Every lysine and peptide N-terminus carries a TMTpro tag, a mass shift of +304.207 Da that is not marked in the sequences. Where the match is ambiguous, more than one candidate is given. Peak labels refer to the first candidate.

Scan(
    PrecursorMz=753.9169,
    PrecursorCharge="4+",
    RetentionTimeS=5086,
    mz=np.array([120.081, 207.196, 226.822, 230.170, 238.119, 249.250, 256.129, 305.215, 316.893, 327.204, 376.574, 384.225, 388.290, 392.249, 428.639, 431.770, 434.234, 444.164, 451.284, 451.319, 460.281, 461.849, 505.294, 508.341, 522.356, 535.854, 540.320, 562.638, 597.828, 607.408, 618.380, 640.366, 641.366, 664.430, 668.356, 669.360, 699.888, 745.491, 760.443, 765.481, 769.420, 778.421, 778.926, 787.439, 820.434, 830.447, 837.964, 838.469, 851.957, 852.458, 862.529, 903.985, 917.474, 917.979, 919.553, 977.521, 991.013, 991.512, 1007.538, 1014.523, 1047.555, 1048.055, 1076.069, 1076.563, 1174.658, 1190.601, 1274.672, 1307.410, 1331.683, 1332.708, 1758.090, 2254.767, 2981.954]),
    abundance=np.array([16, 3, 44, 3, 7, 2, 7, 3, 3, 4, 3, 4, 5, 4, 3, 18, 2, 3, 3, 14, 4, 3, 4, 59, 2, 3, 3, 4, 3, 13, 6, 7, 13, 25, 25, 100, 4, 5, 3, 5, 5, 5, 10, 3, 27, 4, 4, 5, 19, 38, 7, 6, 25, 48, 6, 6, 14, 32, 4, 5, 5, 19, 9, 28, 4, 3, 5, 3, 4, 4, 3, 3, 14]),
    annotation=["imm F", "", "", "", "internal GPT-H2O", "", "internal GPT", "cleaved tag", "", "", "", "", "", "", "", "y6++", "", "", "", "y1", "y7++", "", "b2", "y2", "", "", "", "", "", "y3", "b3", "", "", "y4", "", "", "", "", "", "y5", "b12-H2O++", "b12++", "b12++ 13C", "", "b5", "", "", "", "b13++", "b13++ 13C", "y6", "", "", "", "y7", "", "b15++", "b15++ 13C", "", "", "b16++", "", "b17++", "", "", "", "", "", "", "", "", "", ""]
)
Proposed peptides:
  AEISDPNRPIGTFMFLGPTGVGK, 0.99
Molecular formula: C124[13C]14H220N30[15N]4O38S
Mass error: -0.5 ppm
Intensity explained: 44%
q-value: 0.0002
Protein match: Chaperone protein ClpB (clpB, Q6MIV0)
Location: 591-613
Species: Bdellovibrio bacteriovorus
Measured neutral mass: 3011.638 Da
Residues whose order the peaks leave open: A1-E2, S4-D5, P6-T12, M14-F15

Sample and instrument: In terms of species, the sample is from Bdellovibrio bacteriovorus HD100. Experimental condition: strain: HD100 and K-12 MG1655; material: cell pellet; genotype: wild type; medium: Ca/HEPES buffer. Proteins were subjected to digestion with trypsin. Recorded on Orbitrap Fusion Lumos.